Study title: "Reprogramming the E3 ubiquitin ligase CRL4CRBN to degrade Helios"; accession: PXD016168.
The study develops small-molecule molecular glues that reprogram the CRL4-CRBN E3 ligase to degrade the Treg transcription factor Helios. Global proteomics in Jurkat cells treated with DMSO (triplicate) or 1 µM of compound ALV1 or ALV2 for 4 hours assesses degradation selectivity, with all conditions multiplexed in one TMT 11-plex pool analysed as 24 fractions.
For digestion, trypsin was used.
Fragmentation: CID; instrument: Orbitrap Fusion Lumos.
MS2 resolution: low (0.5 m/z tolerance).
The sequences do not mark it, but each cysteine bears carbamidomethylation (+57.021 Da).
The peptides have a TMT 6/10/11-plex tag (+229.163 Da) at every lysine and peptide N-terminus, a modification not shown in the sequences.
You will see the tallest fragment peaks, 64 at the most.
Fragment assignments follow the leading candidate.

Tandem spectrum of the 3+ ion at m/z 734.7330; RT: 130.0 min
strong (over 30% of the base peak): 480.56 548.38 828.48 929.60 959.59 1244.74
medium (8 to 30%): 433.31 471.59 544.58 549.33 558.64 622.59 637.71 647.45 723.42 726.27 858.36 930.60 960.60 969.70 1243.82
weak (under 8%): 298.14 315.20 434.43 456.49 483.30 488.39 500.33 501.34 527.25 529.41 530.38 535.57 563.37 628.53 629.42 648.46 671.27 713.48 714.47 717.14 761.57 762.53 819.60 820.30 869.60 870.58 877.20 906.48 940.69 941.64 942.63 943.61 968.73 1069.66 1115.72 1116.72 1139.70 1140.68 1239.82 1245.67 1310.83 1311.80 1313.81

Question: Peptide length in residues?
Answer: Peptide length = 15 residues.

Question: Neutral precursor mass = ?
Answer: (m/z − 1.00728) × 3 = 2201.177 Da.

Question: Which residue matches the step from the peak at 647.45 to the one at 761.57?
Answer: Subtraction gives 114.12, which matches the residue mass of asparagine (N) (114.04).

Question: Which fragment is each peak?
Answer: 433.31: y2 +GK, 548.38: y3 +D, 647.45: y4 +V, 761.57: y5 +N, 959.59: y7 +PT, 480.56: y7^2, 544.58: y8^2 +Q, 637.71: y9^2 +W, 456.49: b2 +LL, 713.48: b4 +EQ, 929.60: b6 +SE, 1115.72: b7 +W, 558.64: b7^2, 1243.82: b8 +Q, 622.59: b8^2, 629.42: y4-18, 471.59: y7-18^2, 1069.66: y8-18, 434.43: y2+i, 549.33: y3+i, 648.46: y4+i, 762.53: y5+i, 960.60: y7+i

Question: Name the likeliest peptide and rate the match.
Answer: LLEQSEWQPTNVDGK
Match probability: 0.99

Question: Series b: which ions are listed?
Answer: b2, b4, b6, b7 and b8.

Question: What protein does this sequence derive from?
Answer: Interferon regulatory factor 1 (IRF1, P10914), residues 240 to 254.